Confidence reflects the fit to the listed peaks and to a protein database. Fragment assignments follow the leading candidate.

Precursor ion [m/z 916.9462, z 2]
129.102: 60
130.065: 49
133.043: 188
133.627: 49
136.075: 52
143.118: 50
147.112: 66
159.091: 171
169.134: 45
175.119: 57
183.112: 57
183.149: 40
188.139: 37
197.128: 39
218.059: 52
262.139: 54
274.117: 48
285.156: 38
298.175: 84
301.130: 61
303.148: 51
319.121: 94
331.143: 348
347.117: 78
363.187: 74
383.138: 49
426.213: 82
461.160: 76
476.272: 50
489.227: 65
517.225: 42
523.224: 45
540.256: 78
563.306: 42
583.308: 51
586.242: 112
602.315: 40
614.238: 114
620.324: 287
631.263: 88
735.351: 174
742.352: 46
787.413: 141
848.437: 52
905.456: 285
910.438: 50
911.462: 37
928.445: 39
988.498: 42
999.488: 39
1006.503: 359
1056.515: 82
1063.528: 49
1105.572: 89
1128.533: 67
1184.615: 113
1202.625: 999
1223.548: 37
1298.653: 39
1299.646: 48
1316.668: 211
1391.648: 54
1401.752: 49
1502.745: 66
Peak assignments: 129.102 is y1-H2O | 133.043 is Imm-C(cam) | 143.118 is a2 | 147.112 is y1 | 159.091 is Imm-W | 169.134 is PV-CO internal | 197.128 is PV internal | 218.059 is GC(+57.02) internal | 262.139 is y2 | 298.175 is PVT internal | 301.130 is WN internal | 303.148 is a3 | 319.121 is C(+57.02)W-CO internal | 331.143 is b3 | 347.117 is C(+57.02)W internal | 363.187 is y3 | 461.160 is C(+57.02)WN internal | 476.272 is y4 | 489.227 is a4 | 517.225 is b4 | 563.306 is y5 | 583.308 is PVTGLN(+0.98) internal | 602.315 is y6-H2O | 614.238 is b5-NH3 | 620.324 is y6 | 631.263 is b5 | 735.351 is y7 | 848.437 is y8 | 905.456 is y9 | 988.498 is y10-H2O | 1006.503 is y10 | 1105.572 is y11 | 1184.615 is y12-H2O | 1202.625 is y12 | 1298.653 is y13-H2O | 1299.646 is y13-NH3 | 1316.668 is y13 | 1502.745 is y14
Proposed peptides:
1. LGC(+57.02)WNPVTGLN(+0.98)GSLTDK - 99%
Modifications: carbamidomethylation on C3 and deamidation on N11 | Error: +0.2 ppm | Share of listed intensity explained: 77% | Bonds covered: 14 of 16 | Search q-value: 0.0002 | Measured neutral mass: 1831.878 Da | Order taken from the database: L1-C3

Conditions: Source organism: Mus musculus. Conditions of this sample: genotype: wild type. The proteins underwent trypsin digestion. How were the spectra acquired? On Q Exactive Plus, using HCD.